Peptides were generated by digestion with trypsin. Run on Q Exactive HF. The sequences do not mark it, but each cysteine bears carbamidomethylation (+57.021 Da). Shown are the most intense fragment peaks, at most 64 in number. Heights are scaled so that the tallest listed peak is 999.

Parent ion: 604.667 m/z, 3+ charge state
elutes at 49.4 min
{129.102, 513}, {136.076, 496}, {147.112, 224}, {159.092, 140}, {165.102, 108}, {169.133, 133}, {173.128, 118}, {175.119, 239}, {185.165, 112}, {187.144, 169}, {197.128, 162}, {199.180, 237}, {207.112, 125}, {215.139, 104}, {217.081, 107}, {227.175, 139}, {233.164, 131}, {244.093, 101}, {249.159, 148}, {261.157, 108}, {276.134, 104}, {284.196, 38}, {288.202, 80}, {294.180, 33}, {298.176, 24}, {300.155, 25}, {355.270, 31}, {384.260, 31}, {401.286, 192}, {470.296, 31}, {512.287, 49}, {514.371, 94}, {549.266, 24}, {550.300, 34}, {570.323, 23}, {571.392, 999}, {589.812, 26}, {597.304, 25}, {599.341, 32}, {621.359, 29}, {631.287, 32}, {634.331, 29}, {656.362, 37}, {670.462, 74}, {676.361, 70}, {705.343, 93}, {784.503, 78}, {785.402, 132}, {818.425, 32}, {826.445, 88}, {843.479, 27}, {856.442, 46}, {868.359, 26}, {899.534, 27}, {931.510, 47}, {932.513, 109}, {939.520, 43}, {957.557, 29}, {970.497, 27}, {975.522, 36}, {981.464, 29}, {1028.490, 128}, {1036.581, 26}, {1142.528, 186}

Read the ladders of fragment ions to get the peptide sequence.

In neutral form, the 3+ precursor at m/z 604.667 has a mass of 1810.979 Da.

y series, C-terminal residue first, counted from water plus a proton (19.018):
y1 175.119: +156.101 = R
y2 288.202: +113.083 = L/I
y3 401.286: +113.084 = L/I
y4 514.371: +113.085 = L/I
y5 571.392: +57.021 = G
y6 670.462: +99.070 = V
y7 784.503: +114.041 = N
y8 899.534: +115.031 = D
The last y ion falls 912.45 short of MH+, which corresponds to a stretch that the mass alone does not identify

Reading the b ions from the N-terminus, with a proton (1.007) as the start:
b? 355.270: +354.263 = a stretch that the mass alone does not identify
b? 470.296: +115.026 = D
b? 599.341: +129.045 = E
b? 656.362: +57.021 = G
b? 785.402: +129.040 = tentatively E
b? 856.442: +71.040 = A
b? 1028.490: +172.048 = possibly D + G
b? 1142.528: +114.038 = N

The complement of y 899.534 lies 57.02 from b 856.442: G

Result: <354.263>DEG<129.040>AGDNVGLLLR, incomplete where a mass is shown. I and L are not distinguished.

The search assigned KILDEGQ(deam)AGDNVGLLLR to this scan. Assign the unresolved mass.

The gap of 354.263 is KIL, calculated 354.263.
The gap of 129.040 is Q(deam), calculated 129.043.
The whole peptide comes to 1810.979 Da, against 1810.979 measured.

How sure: 0.99
Peaks accounted for: 169.133 b3-H2O(2+) | 175.119 y1 | 244.093 int AGD | 284.196 int GLL | 288.202 y2 | 355.270 b3 | 384.260 y3-NH3 | 401.286 y3 | 470.296 b4 | 514.371 y4 | 571.392 y5 | 599.341 b5 | 656.362 b6 | 670.462 y6 | 784.503 y7 | 785.402 b7 | 856.442 b8 | 899.534 y8 | 939.520 y9-NH3 | 1028.490 b10 | 1142.528 b11